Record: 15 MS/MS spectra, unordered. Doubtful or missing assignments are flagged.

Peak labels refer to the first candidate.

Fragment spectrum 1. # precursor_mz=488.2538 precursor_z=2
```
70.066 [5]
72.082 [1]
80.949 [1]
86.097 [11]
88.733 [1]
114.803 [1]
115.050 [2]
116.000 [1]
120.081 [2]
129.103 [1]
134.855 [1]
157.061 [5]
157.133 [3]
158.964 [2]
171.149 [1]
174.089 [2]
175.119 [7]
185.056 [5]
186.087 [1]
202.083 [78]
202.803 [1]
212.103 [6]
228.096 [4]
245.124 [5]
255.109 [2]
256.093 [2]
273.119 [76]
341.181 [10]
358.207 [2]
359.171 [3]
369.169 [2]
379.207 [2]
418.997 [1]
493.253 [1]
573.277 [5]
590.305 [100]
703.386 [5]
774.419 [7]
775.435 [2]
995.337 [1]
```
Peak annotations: y5 at 590.305 | b2 at 202.083 | b3 at 273.119 | immonium L/I at 86.097 | y7 at 774.419 | y1 at 175.119 | internal PN at 212.103 | y6 at 703.386 | immonium P at 70.066 | b2-NH3 at 185.056 | a3 at 245.124 | y5-NH3 at 573.277 | internal PNF at 359.171 | a2 at 174.089 | b3-H2O at 255.109 | y3 at 379.207 | b3-NH3 at 256.093 | immonium F at 120.081 | y4 at 493.253 | internal NA at 186.087
Candidate sequences:
1) SNAIPNFGR, probability 99%

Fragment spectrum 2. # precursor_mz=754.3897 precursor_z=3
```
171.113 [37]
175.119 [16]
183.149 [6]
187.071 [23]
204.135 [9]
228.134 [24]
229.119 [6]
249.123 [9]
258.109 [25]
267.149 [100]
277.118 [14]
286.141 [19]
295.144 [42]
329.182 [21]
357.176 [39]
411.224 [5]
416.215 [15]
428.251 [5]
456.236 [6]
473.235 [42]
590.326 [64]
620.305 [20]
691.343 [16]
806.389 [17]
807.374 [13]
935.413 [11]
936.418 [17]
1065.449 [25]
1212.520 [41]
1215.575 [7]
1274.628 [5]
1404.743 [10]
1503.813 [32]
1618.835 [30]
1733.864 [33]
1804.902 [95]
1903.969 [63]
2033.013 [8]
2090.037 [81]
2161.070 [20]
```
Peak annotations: y17 at 1804.902 | y20 at 2090.037 | y6 at 590.326 | y18 at 1903.969 | b4 at 357.176 | b2 at 171.113 | y16 at 1733.864 | y14 at 1503.813 | y15 at 1618.835 | internal AGE at 258.109 | b3 at 228.134 | internal GE at 187.071 | a4 at 329.182 | y21 at 2161.070 | internal GEV at 286.141 | y1 at 175.119 | y13 at 1404.743 | y19 at 2033.013 | internal EV at 229.119 | y12-NH3 at 1274.628
Candidate sequences:
1) VAGEVADDVISRLETDGSSLAR via the M+1 peak, probability 99%

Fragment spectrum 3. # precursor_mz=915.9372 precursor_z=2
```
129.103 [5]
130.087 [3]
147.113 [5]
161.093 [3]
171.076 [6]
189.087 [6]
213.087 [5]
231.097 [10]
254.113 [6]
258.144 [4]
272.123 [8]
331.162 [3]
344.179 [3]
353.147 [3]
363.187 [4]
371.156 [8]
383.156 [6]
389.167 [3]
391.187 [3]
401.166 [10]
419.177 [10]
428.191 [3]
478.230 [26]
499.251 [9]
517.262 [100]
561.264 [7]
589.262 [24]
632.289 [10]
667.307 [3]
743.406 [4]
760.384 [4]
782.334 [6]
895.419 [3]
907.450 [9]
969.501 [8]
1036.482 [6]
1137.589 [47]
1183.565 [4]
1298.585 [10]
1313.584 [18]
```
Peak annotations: y5 at 517.262 | b11 at 1313.584 | b4 at 419.177 | b4-H2O at 401.166 | internal TE at 231.097 | y6 at 632.289 | y11 at 1298.585 | y5-H2O at 499.251 | y8 at 907.450 | b3-H2O at 272.123 | internal PGSE at 371.156 | b2-H2O at 171.076 | y9 at 1036.482 | b2 at 189.087 | internal DP at 213.087 | y1-H2O at 129.103 | y1 at 147.113 | y10 at 1183.565 | y7 at 760.384 | y2-H2O at 258.144 | y3 at 363.187 | a2 at 161.093 | y1-NH3 at 130.087 | internal TEI at 344.179
Candidate sequences:
1) TSTEIDFEFKDPGSEK via the M+1 peak, probability 90%

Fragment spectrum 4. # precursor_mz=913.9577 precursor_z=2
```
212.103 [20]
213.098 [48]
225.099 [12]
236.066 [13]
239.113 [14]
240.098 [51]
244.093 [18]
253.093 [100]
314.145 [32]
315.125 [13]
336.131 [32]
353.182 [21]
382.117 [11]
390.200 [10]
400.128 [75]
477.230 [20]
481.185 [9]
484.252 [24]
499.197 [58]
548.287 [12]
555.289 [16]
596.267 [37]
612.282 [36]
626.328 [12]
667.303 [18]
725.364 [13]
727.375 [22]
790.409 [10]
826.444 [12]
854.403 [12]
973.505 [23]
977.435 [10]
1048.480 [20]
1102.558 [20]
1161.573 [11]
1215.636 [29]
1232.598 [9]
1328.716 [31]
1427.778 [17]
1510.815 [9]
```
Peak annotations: b2 at 253.093 | b3 at 400.128 | b4 at 499.197 | y2 at 213.098 | b5 at 612.282 | y3 at 314.145 | b3-CH4SO at 336.131 | y13 at 1328.716 | y12 at 1215.636 | y5 at 484.252 | y10 at 973.505 | y8 at 727.375 | y11 at 1102.558 | y14 at 1427.778 | y6 at 555.289 | internal TH at 239.113 | b6 at 725.364 | y9 at 826.444 | b7 at 854.403 | y7 at 626.328 | b5-CH4SO at 548.287 | a2 at 225.099 | b3-H2O at 382.117 | b7-CH4SO at 790.409 | internal LEF at 390.200 | b4-H2O at 481.185
Candidate sequences:
1) DHM(ox)VLLEFVTAAGITHG, probability 99%

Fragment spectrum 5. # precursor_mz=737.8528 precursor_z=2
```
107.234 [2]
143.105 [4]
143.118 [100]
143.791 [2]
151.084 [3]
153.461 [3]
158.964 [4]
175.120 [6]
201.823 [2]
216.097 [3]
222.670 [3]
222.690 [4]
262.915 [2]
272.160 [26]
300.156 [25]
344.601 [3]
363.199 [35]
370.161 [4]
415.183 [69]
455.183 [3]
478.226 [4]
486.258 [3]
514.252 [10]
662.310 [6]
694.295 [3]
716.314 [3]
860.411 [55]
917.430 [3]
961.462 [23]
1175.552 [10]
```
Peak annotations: a1 at 143.118 | b3 at 415.183 | y8 at 860.411 | y3 at 363.199 | a2 at 272.160 | b2 at 300.156 | y9 at 961.462 | y11 at 1175.552 | b4 at 514.252 | y6 at 662.310 | y1 at 175.120 | y4 at 478.226 | a4 at 486.258
Candidate sequences:
1) (cam)-IEDVTPTPSDSTR, probability 70%

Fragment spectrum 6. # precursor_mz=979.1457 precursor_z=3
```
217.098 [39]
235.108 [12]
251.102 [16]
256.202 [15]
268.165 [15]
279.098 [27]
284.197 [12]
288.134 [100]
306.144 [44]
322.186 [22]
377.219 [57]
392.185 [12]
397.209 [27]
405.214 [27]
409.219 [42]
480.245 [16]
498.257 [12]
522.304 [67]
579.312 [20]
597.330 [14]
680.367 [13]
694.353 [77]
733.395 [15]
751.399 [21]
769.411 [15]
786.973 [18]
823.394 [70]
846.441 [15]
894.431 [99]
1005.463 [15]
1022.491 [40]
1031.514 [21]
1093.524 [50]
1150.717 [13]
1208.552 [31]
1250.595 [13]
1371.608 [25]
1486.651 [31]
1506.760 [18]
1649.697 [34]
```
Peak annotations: b3-H2O at 288.134 | y8 at 894.431 | y6 at 694.353 | y7 at 823.394 | y4 at 522.304 | a4 at 377.219 | y10 at 1093.524 | b3 at 306.144 | y3 at 409.219 | y9 at 1022.491 | b2-H2O at 217.098 | y14 at 1649.697 | y11 at 1208.552 | y13 at 1486.651 | internal YD at 279.098 | internal PVAE at 397.209 | b4 at 405.214 | y12 at 1371.608 | y2 at 322.186 | internal YD-CO at 251.102 | internal AVP at 268.165 | y9-NH3 at 1005.463 | b2 at 235.108 | internal PVAET at 498.257
Candidate sequences:
1) FSAVPVAETVTALYDYDAQAEGDLSFR, probability 90%

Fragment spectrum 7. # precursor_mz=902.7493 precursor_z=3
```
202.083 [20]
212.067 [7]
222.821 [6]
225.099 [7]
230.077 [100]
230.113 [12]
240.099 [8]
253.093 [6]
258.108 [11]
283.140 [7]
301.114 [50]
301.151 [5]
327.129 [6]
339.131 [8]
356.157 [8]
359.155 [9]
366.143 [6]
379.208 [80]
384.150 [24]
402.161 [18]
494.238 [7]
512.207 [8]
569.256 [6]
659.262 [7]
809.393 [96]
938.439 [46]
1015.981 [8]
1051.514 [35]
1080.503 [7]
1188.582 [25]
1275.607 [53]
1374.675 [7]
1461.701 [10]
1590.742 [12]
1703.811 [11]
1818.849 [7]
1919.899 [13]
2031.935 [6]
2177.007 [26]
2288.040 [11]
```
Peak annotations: b2 at 230.077 | y7 at 809.393 | y3 at 379.208 | y11 at 1275.607 | b3 at 301.114 | y8 at 938.439 | y9 at 1051.514 | y19 at 2177.007 | y10 at 1188.582 | b4-H2O at 384.150 | a2 at 202.083 | b4 at 402.161 | y17 at 1919.899 | y14 at 1590.742 | internal TQ at 230.113 | y20-NH3 at 2288.040 | y15 at 1703.811 | internal QE at 258.108 | y13 at 1461.701 | internal TQE at 359.155 | b5-H2O at 512.207 | internal QE-H2O at 240.099 | y18-NH3++ at 1015.981 | y19-NH3++ at 1080.503 | internal SH at 225.099 | b6 at 659.262 | y5++ at 283.140 | y12 at 1374.675 | y4 at 494.238 | b2-H2O at 212.067 | y16 at 1818.849 | internal ATQ at 301.151
Candidate sequences:
1) (cam)-GDATQEQTDIESVSHLEPFADGFR, probability 75%

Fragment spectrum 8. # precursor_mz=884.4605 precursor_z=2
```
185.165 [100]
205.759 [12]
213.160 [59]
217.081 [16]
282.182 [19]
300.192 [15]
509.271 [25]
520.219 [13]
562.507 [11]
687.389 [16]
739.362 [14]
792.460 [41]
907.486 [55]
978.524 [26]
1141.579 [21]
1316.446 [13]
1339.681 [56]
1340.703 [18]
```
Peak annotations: a2 at 185.165 | b2 at 213.160 | y13 at 1339.681 | y9 at 907.486 | y8 at 792.460 | y10 at 978.524 | y5 at 509.271 | y11 at 1141.579 | b3-H2O at 282.182 | internal SE at 217.081 | b3 at 300.192
Candidate sequences:
1) LVSEPTYAN(deam)GLIGGFTK, probability 99%

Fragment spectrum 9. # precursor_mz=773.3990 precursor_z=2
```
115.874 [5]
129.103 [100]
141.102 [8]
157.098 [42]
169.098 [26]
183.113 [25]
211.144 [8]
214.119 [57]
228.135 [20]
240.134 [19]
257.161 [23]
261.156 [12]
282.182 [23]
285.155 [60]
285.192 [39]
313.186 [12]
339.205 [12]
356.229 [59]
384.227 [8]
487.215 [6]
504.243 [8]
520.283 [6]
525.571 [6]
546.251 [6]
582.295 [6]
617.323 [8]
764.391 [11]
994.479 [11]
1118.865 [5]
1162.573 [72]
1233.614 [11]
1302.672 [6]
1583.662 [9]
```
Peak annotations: a2 at 129.103 | y10 at 1162.573 | a5 at 356.229 | b3 at 214.119 | b2 at 157.098 | a4 at 285.192 | internal AP at 169.098 | internal GVA at 228.135 | internal APA at 240.134 | internal VAPA at 339.205 | b4 at 313.186 | y2 at 261.156 | y8 at 994.479 | y11 at 1233.614 | y6 at 764.391 | y4 at 504.243 | b5 at 384.227 | internal AP-CO at 141.102 | y5 at 617.323 | y4-NH3 at 487.215
Candidate sequences:
1) GVGVAPATEFLQDNK, probability 99%

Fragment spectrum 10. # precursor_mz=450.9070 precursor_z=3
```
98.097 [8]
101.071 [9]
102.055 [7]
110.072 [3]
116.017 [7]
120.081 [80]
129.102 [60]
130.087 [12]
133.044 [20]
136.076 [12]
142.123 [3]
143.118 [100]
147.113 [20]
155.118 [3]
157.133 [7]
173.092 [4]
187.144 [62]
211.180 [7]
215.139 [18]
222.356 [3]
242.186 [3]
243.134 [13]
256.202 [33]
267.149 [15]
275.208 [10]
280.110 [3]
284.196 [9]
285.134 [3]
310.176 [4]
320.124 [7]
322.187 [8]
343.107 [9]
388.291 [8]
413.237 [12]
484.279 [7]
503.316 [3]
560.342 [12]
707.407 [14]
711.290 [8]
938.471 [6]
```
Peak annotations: a1 at 143.118 | immonium F at 120.081 | y1-H2O at 129.102 | a2 at 256.202 | immonium C(cam) at 133.044 | y1 at 147.113 | internal LE-CO at 215.139 | y6 at 707.407 | internal LE at 243.134 | b3 at 413.237 | y1-NH3 at 130.087 | y5 at 560.342 | y2 at 275.208 | b2 at 284.196 | y3 at 388.291 | immonium E at 102.055 | internal FGD at 320.124 | b4 at 484.279 | y8 at 938.471 | internal LK at 242.186 | y4 at 503.316
Candidate sequences:
1) (cam)-LLEAC(cam)FGDLKK, probability 75%

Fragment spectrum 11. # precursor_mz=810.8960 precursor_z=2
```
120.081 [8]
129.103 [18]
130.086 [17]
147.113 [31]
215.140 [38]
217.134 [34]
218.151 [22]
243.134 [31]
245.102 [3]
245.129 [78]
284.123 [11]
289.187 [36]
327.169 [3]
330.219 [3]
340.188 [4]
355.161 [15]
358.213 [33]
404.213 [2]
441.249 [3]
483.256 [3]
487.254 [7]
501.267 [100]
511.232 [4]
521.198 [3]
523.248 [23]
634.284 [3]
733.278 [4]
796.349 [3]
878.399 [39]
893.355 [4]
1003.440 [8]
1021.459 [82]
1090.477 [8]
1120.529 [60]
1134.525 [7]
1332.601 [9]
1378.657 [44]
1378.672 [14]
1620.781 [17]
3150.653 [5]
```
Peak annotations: y5 at 501.267 | y10 at 1021.459 | internal PF at 245.129 | b10 at 1120.529 | y13 at 1378.657 | a2 at 215.140 | y3 at 289.187 | internal PF-CO at 217.134 | internal PFL at 358.213 | b2 at 243.134 | y1 at 147.113 | y2 at 218.151 | y1-H2O at 129.103 | precursor at 1620.781 | y1-NH3 at 130.086 | internal PDAA at 355.161 | internal PDA at 284.123 | b12 at 1332.601 | immonium F at 120.081 | y10-H2O at 1003.440 | b4 at 487.254 | b3 at 340.188 | y10++ at 511.232 | internal PQGTD(na) at 521.198 | y5-H2O at 483.256 | y8 at 796.349 | y4 at 404.213
Candidate sequences:
1) IEPFLPQGTDPDAAK with a sodium ion in place of a proton (+21.982 Da); the site is not settled, probability 90%

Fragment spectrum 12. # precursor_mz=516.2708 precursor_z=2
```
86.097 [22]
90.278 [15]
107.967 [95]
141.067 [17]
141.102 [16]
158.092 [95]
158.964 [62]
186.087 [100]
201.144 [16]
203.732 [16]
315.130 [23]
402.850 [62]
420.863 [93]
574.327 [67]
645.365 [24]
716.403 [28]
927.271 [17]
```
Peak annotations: b2 at 186.087 | a2 at 158.092 | y6 at 574.327 | y8 at 716.403 | y7 at 645.365 | b3 at 315.130 | immonium L/I at 86.097
Candidate sequences:
1) NAEAAGAASLR via the M+1 peak, probability 85%

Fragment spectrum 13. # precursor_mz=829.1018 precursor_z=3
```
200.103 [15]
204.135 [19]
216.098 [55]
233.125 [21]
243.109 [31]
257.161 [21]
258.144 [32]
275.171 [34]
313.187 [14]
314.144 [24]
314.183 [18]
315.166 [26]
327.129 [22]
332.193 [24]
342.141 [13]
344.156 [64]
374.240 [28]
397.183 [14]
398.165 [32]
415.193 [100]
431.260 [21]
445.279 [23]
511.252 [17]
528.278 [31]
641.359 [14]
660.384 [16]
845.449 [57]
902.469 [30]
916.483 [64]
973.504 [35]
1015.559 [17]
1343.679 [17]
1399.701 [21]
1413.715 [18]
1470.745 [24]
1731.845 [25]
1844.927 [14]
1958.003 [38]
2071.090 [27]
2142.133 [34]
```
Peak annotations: b4 at 415.193 | b3 at 344.156 | y10 at 916.483 | y9 at 845.449 | b2 at 216.098 | y20 at 1958.003 | y22 at 2142.133 | y2 at 275.171 | y2-NH3 at 258.144 | b4-NH3 at 398.165 | b5 at 528.278 | internal NQ at 243.109 | y3 at 374.240 | y21 at 2071.090 | y18 at 1731.845 | internal NQA at 314.144 | b14 at 1470.745 | y4 at 445.279 | b3-NH3 at 327.129 | b13 at 1399.701 | y2-H2O at 257.161 | y15 at 1343.679 | y11 at 1015.559 | b5-NH3 at 511.252 | internal QA at 200.103 | b6 at 641.359 | y19 at 1844.927 | b4-H2O at 397.183 | internal QAI at 313.187
Candidate sequences:
1) TNQAILIGH(cam)HGEAAVAGNASAAVQK, probability 35%
2) TNQAILIGHH(cam)GEAAVAGNASAAVQK, probability 35%
The fragments leave the site open.

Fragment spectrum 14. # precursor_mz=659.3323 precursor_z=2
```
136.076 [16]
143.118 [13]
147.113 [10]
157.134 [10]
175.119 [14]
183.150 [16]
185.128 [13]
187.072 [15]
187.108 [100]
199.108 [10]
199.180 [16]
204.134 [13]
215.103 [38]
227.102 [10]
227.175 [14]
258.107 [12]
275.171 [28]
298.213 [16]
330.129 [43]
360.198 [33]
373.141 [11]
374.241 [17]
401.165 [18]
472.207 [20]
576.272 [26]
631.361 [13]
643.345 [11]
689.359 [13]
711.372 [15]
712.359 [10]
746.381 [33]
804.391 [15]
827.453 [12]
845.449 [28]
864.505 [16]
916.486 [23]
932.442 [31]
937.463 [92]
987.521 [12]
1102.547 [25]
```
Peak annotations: a2 at 187.108 | b3 at 330.129 | b2 at 215.103 | y7 at 746.381 | y3 at 275.171 | y8 at 845.449 | y11 at 1102.547 | y9 at 916.486 | b5 at 472.207 | b4 at 401.165 | y4 at 374.241 | internal DA at 187.072 | y2 at 204.134 | y6 at 631.361 | internal DAA at 258.107 | y8-H2O at 827.453 | y10 at 987.521 | y1 at 147.113
Candidate sequences:
1) DVDAAVDAWVAGK via the M+1 peak, probability 99%

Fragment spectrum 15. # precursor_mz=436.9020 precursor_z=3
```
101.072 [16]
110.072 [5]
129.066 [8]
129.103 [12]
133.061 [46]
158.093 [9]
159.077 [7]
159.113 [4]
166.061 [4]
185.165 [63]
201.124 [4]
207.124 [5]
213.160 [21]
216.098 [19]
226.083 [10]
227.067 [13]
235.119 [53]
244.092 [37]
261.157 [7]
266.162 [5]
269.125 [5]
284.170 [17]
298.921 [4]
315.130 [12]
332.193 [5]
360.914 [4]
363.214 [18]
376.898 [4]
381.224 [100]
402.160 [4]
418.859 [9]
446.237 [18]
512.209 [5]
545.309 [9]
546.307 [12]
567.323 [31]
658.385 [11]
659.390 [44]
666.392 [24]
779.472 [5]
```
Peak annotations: nothing assigned
Candidate sequences: no peptide assigned

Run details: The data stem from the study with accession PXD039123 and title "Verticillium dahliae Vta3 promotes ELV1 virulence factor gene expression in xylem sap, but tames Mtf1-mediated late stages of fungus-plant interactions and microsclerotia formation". The sample analysed here came from Verticillium dahliae JR2. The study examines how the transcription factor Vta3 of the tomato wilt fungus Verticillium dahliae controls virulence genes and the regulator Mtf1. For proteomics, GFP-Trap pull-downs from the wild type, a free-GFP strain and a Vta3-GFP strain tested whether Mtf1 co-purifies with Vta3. Protein cleavage by trypsin. Instrument of acquisition: Q Exactive HF. Processing: isotope clusters collapsed and converted to charge 1; other peaks left as measured.